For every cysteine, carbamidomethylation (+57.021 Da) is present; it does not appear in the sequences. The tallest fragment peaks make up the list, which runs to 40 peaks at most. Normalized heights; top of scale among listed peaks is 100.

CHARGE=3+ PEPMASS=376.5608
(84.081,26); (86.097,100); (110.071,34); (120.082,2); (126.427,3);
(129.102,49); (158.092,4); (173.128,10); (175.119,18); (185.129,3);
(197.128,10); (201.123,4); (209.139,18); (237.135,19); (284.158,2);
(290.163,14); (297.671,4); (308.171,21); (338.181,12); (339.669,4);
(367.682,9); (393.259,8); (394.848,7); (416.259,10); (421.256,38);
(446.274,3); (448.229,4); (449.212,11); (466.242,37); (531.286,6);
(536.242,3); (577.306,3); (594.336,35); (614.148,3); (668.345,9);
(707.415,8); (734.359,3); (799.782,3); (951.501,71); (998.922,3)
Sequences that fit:
#1 HVAIIKQYR, confident
PTMs: none | Chemical formula: C52H86N16O12 | Calculated monoisotopic mass: 1126.6611 Da | Precursor error: -0.5 ppm | Explained intensity: 66% | Bonds covered: 7 of 8 | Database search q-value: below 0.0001 | Protein match: 14-3-3 domain-containing protein (SMACR_04577, A0A8S9A2I6) | Species: Sordaria macrospora | Precursor neutral mass: 1126.661 Da | Residues whose order the peaks leave open: H1-V2
Peak assignments: Imm-K-NH3 (84.081); Imm-L/I (86.097); Imm-H (110.071); y1-NH3+ (158.092); y1+ (175.119); internal AI (185.129); a2+ (209.139); b2+ (237.135); b3-H2O+ (290.163); y4++ (297.671); b3+ (308.171); y2+ (338.181); a4+ (393.259); b4+ (421.256); y7++ (446.274); y3-H2O+ (448.229); y3-NH3+ (449.212); y3+ (466.242); y4-NH3+ (577.306); y4+ (594.336); y5+ (707.415)

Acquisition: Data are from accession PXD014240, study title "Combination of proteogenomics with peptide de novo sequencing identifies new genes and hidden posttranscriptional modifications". Taxon: Sordaria macrospora. Experimental condition: strain: R19027 (wild type); genotype: wild type; genome: PRJNA391581; material: mycelium; time: 7 days; medium: BMM liquid medium; method: trypsin digestion, pH 8. Protein digestion was performed with trypsin.